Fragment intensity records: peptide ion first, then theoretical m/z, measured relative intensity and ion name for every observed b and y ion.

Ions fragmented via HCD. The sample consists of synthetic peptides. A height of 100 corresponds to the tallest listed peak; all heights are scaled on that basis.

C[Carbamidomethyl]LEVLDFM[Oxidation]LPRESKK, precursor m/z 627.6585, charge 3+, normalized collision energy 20
-----
147.113 4 y1,
274.122 29 b2,
372.722 1 y6(2+),
403.165 19 b3,
502.233 13 b4,
576.316 13 y9(2+),
615.317 6 b5,
633.829 27 y10(2+),
690.371 69 y11(2+),
730.344 2 b6,
739.905 53 y12(2+),
804.427 100 y13(2+),
860.969 1 y14(2+),
867.931 4 b14(2+),
877.412 2 b7
-----

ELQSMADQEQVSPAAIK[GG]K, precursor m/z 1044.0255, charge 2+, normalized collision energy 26
-----
147.113 7 y1,
371.193 13 b3,
389.251 43 y2,
458.225 8 b4,
502.335 25 y3,
573.372 16 y4,
589.265 12 b5,
660.302 11 b6,
741.462 70 y6,
775.329 9 b7,
815.417 7 y14(2+),
828.494 100 y7,
858.933 16 y15(2+),
903.388 13 b8,
922.962 31 y16(2+),
927.562 25 y8,
1032.430 18 b9,
1055.621 32 y9,
1160.489 15 b10,
1184.663 27 y10,
1259.557 33 b11,
1312.722 23 y11,
1346.589 16 b12,
1427.749 45 y12,
1498.786 48 y13,
1629.827 11 y14,
1716.859 9 y15
-----

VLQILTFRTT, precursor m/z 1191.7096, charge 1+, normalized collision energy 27
-----
341.218 55 b3,
377.214 15 y3,
454.302 58 b4,
524.283 16 y4,
567.386 36 b5,
625.330 19 y5,
668.434 45 b6,
815.503 11 b7,
971.604 95 b8,
1072.651 100 b9
-----

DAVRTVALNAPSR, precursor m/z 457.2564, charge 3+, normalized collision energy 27
-----
175.119 8 y1,
180.106 12 y3(2+),
187.071 9 b2,
215.624 3 y4(2+),
262.151 6 y2,
272.148 2 b5(2+),
272.646 3 y5(2+),
286.140 1 b3,
321.682 5 b6(2+),
329.188 3 y6(2+),
357.201 11 b7(2+),
359.204 83 y3,
413.743 2 b8(2+),
414.240 2 y8(2+),
430.241 42 y4,
442.241 3 b4,
470.764 3 b9(2+),
506.283 8 b10(2+),
542.815 6 y10(2+),
543.289 12 b5,
544.284 93 y5,
592.349 18 y11(2+),
642.357 27 b6,
657.368 13 y6,
713.394 100 b7,
728.405 9 y7,
826.478 32 b8,
827.473 12 y8,
940.521 12 b9,
1011.558 2 b10
-----

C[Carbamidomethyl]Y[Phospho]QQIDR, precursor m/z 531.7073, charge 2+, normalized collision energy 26
-----
175.119 37 y1,
290.146 79 y2,
330.177 2 y5(2+),
403.230 58 y3,
404.068 61 b2,
531.289 66 y4,
532.126 37 b3,
659.347 100 y5,
660.185 30 b4,
773.269 12 b5,
888.296 8 b6,
902.377 26 y6
-----